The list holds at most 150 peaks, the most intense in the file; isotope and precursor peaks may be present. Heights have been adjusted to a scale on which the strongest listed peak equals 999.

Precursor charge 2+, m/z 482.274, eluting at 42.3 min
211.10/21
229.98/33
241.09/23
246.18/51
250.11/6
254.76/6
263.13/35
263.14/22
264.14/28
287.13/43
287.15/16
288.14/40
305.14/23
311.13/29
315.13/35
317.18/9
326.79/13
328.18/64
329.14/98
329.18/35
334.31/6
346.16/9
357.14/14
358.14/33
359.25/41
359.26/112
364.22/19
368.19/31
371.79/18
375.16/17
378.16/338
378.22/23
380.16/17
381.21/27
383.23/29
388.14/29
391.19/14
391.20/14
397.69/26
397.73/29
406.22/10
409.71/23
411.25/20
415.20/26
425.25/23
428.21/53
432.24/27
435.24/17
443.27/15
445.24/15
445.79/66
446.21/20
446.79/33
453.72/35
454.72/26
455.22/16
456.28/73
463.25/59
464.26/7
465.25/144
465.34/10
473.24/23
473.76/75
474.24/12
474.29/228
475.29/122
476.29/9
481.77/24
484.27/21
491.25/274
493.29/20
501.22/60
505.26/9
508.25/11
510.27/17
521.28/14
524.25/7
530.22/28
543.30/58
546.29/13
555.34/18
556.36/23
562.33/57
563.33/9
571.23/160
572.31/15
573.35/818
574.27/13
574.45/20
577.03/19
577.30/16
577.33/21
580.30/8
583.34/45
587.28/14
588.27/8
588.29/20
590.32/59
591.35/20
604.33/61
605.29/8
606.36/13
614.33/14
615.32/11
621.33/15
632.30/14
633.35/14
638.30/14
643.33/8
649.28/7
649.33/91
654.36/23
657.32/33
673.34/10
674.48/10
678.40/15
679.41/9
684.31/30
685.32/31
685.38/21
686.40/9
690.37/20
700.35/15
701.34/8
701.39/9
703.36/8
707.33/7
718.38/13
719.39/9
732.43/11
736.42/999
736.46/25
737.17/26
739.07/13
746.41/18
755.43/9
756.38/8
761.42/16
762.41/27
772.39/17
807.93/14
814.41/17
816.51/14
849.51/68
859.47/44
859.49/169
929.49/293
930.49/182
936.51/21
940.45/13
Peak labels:
| m/z | ion |
|---|---|
| 246.18 | y2 |
| 359.26 | y3 |
| 391.20 | b3 |
| 425.25 | y7^2 |
| 456.28 | y4-H2O |
| 473.24 | b4-NH3 |
| 473.76 | parent-NH3^2 |
| 474.29 | y4 |
| 475.29 | y4 M+1 |
| 476.29 | y4 M+2 |
| 491.25 | internal LYVD |
| 555.34 | y5-H2O |
| 573.35 | y5 |
| 587.28 | b5-H2O |
| 588.27 | b5-NH3 |
| 605.29 | b5 |
| 700.35 | b6-H2O |
| 701.34 | b6-NH3 |
| 718.38 | b6 |
| 719.39 | y6-NH3 |
| 736.42 | y6 |
| 849.51 | y7 |
Possible identities:
1) NLYVDLVK (prob. 0.99)
PTMs: none | Chemical formula: C45H74N10O13 | Calculated mass: 962.5437 Da | Matched intensity: 42% | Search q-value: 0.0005 | Measured neutral mass: 962.533 Da | Residues the ladder does not order: V7-K8

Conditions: The sample was digested using trypsin.